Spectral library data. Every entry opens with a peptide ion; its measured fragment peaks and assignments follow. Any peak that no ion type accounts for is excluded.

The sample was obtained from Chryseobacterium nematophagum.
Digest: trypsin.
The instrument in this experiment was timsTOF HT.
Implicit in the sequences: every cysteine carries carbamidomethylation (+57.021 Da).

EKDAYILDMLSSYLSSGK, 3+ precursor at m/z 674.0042
378.1967 [0.07] [y4]
473.2731 [0.05] [y5-H2O]
491.2802 [0.11] [y5]
536.7759 [0.05] [y10 2+]
587.7859 [0.05] [b10-H2O 2+]
589.2656 [0.06] [b5-H2O]
607.2700 [0.12] [b5]
654.3434 [0.16] [y6]
702.3434 [0.12] [b6-H2O]
720.3532 [0.10] [b6]
741.3784 [0.44] [y7]
828.4101 [1.00] [y8]
833.4395 [0.12] [b7]
930.4617 [0.06] [b8-H2O]
941.4894 [0.37] [y9]
948.4682 [0.27] [b8]
1072.5259 [0.08] [y10]
1169.5449 [0.05] [y11-H2O]
1187.5465 [0.09] [y11]
Match probability: 99%

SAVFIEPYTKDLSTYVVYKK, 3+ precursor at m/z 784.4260
247.1431 [0.01] [VF internal]
258.1456 [0.05] [b3]
275.2048 [0.01] [y2]
292.1646 [0.01] [YK internal]
377.2180 [0.03] [a4]
390.2053 [0.02] [FIE internal]
405.2132 [0.08] [b4]
438.2712 [0.04] [y3]
490.3026 [0.02] [a5]
500.2853 [0.01] [b5-H2O]
518.2985 [0.05] [b5]
537.3411 [0.05] [y4]
605.2917 [0.02] [PYTKD internal]
629.3307 [0.01] [b6-H2O]
636.4070 [0.05] [y5]
647.3411 [0.03] [b6]
717.3730 [0.02] [b13-H2O 2+]
718.3786 [0.02] [PYTKDL internal]
799.4715 [0.05] [y6]
900.5178 [0.05] [y7]
987.5514 [0.10] [y8]
1100.6360 [0.03] [y9]
1215.6649 [0.03] [y10]
1251.6272 [0.04] [b11]
1343.7598 [0.03] [y11]
1444.8055 [0.04] [y12]
1607.8679 [0.03] [y13]
1686.9146 [0.03] [y14-H2O]
1704.9244 [0.69] [y14]
1815.9572 [0.21] [y15-H2O]
1833.9673 [0.37] [y15]
1929.0443 [0.02] [y16-H2O]
1947.0514 [0.47] [y16]
2076.1060 [0.05] [y17-H2O]
2094.1194 [1.00] [y17]
2193.1890 [0.34] [y18]
2264.2134 [0.03] [y19]
2351.2583 [0.14] [parent]
Match probability: 99%